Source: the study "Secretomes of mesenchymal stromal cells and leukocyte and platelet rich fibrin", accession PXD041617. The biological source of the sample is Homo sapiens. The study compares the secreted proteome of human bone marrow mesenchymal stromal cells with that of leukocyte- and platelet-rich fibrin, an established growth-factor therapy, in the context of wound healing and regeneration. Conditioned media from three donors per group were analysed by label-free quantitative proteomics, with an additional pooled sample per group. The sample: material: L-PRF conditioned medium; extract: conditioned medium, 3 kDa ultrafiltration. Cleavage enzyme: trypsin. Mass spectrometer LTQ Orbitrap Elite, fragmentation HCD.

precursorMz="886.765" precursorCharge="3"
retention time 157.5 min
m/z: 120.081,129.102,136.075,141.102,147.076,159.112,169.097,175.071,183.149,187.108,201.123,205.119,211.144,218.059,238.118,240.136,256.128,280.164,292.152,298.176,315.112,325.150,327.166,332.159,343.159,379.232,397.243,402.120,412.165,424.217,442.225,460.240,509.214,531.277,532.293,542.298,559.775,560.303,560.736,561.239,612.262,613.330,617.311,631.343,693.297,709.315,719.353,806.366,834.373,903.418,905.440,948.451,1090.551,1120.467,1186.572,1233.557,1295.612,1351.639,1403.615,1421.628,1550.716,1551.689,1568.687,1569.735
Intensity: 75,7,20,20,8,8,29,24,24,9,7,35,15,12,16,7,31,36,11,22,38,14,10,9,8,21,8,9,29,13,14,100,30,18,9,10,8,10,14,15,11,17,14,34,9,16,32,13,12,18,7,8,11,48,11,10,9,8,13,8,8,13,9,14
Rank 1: C(+57.02)GPPPPIDNGDITSFPLSVYAPASSV [99%]
Modifications: carbamidomethylation on C1 | Molecular formula: C119H180N28O39S | Theoretical neutral mass: 2657.2683 Da | Matched intensity: 75% | Cleavages seen: 14 of 25 | Measured neutral mass: 2657.273 Da
Marked peaks:
y2: 205.12
y3: 292.15
y5: 460.24
y6: 531.28
b2: 218.06
b3: 315.11
b4: 412.17
b5: 509.21
b7: 719.35
b8: 834.37
b11: 1120.47
b12: 1233.56
b14: 1421.63
b15: 1568.69
y2-H2O: 187.11
y5-H2O: 442.23
b14-H2O: 1403.62
b15-NH3: 1551.69
int(AP-CO): 141.10
int(SS-CO): 147.08
int(AP): 169.10
int(SS): 175.07
int(PI-CO): 183.15
int(LS): 201.12
int(PI): 211.14
int(PAS-H2O): 238.12
int(APA): 240.14
int(PAS): 256.13
int(PLS-H2O): 280.16
int(PLS): 298.18
int(APAS): 327.17
int(SFP): 332.16
int(IDN): 343.16
int(PLSV): 397.24
int(PLSVY): 560.30
int(PIDNGD): 612.26
int(PLSVYA): 631.34
immonium F: 120.08
immonium Y: 136.08